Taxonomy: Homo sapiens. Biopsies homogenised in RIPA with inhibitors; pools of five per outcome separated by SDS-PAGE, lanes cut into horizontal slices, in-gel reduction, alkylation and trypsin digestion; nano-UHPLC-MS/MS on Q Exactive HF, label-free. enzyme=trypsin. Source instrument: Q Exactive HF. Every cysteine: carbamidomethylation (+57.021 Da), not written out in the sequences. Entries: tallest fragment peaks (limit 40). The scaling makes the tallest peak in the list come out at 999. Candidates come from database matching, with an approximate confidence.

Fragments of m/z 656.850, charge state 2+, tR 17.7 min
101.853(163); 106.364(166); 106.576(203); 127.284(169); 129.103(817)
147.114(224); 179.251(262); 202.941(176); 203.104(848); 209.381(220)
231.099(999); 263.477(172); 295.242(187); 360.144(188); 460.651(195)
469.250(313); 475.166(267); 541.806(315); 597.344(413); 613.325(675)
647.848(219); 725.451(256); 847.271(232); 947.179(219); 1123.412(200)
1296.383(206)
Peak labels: 147.114 -> y_1 +K, 469.250 -> y_4 +GHQ, 597.344 -> y_5 +K, 725.451 -> y_6 +K, 541.806 -> y_9(2+) +EDL, 231.099 -> b_2 +TE, 360.144 -> b_3 +E, 475.166 -> b_4 +D, 129.103 -> y_1-18, 203.104 -> a_2, 647.848 -> precursor-18(2+)
Candidate: TEEDLKKGHQK
Reliability: 99%
Alternative assignments: -
PTMs: none; Theoretical neutral mass: 1311.6783 Da; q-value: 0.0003; Species: Homo sapiens; Precursor neutral mass: 1311.685 Da; Stretches of unproven order: T1-E2, G8-Q10